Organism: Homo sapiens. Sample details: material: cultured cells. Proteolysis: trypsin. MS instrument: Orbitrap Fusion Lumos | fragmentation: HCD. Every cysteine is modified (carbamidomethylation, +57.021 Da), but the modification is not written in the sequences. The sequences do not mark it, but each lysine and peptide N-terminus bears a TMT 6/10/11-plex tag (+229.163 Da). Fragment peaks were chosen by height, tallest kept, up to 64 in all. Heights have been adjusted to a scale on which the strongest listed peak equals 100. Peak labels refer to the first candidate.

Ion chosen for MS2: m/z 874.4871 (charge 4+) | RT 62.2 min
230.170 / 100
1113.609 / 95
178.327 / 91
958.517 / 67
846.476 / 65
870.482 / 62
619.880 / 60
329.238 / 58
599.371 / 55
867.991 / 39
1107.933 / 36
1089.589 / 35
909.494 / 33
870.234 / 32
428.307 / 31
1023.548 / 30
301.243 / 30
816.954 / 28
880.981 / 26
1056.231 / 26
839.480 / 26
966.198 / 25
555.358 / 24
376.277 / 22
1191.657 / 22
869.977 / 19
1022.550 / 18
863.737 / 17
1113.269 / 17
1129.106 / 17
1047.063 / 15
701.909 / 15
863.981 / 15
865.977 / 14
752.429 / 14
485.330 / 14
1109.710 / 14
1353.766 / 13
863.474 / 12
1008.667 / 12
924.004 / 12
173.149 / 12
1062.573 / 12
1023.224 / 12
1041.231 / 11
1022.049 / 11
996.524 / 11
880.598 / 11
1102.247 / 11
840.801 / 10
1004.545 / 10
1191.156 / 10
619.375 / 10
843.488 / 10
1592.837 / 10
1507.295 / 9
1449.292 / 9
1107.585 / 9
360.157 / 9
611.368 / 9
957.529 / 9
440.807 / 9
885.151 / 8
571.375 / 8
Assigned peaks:
230.170 cleaved tag
301.243 a1
329.238 b1
360.157 internal PFD
376.277 y1
428.307 b2
440.807 y3^2+
485.330 b3
555.358 y5^2+
571.375 a4
599.371 b4
611.368 y6-NH3^2+
619.880 y6^2+
701.909 b9^2+
752.429 b10^2+
816.954 b11^2+
839.480 y10^2+
843.488 b6
846.476 y16^3+
867.991 y11^2+
869.977 prec-H2O^4+
870.234 prec-NH3^4+
870.482 prec-NH3^4+ isotope
880.598 y3
880.981 b12^2+
909.494 b13^2+
958.517 b7
966.198 y19^3+
1008.667 y4
1022.049 b15^2+
1022.550 b15^2+ isotope
1023.224 y21^3+
1047.063 y14^2+
1056.231 y22^3+
1062.573 b16-H2O^2+
1109.710 y5
1129.106 b17^2+
1353.766 y7
Shortlist: {"VVGNPFDSKTEQGPQVDETQFKK": "99%"}
Mods: only the fixed ones
Molecular formula: C145[13C]16H256N34[15N]4O47
Theoretical neutral mass: 3493.9228 Da
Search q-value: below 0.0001
From protein: Aldehyde dehydrogenase, mitochondrial (ALDH2, P05091)
Location: 347-369
Precursor neutral mass: 3493.919 Da
Order not fixed by the main ion series: P5-F6, S8-K9, P14-Q15, F21-K22